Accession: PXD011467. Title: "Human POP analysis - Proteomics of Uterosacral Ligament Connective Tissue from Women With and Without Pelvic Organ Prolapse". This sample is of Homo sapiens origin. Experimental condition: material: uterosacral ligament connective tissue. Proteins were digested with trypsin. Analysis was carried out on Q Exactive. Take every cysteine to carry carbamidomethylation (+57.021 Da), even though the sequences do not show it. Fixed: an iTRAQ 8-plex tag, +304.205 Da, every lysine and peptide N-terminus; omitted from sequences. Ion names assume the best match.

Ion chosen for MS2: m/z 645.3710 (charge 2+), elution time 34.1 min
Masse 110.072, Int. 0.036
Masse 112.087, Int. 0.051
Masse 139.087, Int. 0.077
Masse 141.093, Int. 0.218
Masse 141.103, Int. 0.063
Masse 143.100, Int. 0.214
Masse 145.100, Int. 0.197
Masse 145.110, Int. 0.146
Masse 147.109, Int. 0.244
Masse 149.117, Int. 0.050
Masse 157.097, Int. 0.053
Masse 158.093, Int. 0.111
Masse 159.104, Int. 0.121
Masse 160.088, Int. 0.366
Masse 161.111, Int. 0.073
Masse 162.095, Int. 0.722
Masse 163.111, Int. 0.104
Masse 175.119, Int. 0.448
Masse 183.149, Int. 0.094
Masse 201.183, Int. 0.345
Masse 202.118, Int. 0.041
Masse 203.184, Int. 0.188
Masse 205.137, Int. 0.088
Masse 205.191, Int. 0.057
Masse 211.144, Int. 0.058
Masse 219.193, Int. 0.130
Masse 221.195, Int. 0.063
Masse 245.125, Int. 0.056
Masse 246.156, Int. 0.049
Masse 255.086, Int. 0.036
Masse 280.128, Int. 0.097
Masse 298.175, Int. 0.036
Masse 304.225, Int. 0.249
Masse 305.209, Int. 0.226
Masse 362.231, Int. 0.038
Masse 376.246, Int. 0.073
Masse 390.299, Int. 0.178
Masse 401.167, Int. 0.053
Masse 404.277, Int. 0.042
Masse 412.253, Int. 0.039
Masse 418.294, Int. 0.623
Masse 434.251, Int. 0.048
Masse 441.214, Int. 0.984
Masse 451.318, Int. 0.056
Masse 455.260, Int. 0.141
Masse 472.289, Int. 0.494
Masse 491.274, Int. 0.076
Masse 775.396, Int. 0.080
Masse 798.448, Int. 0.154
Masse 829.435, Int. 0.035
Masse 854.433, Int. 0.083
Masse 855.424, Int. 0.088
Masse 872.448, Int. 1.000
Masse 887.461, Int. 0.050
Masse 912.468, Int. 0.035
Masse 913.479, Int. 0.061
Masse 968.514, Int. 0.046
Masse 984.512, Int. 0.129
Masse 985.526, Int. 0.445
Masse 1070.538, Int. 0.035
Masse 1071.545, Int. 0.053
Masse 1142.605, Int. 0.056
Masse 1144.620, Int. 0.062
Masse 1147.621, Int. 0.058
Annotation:
175.119: y1
472.289: y4
775.396: y7
872.448: y8
418.294: b1
158.093: y1-NH3
245.125: y2-NH3
455.260: y4-NH3
854.433: y8-H2O
855.424: y8-NH3
390.299: a1
298.175: int(PLS)
401.167: int(PSSE)
112.087: imm R-NH3
Best match: LPSSEPLSR, probability 99%
Mods: only the fixed ones
Formula: C49[13C]7H96N15[15N]O18
Explained intensity: 33%
Bond coverage: 4 of 8
Protein: Sarcospan (SSPN, Q14714)
Residues: 166-174
Protein's organism: Homo sapiens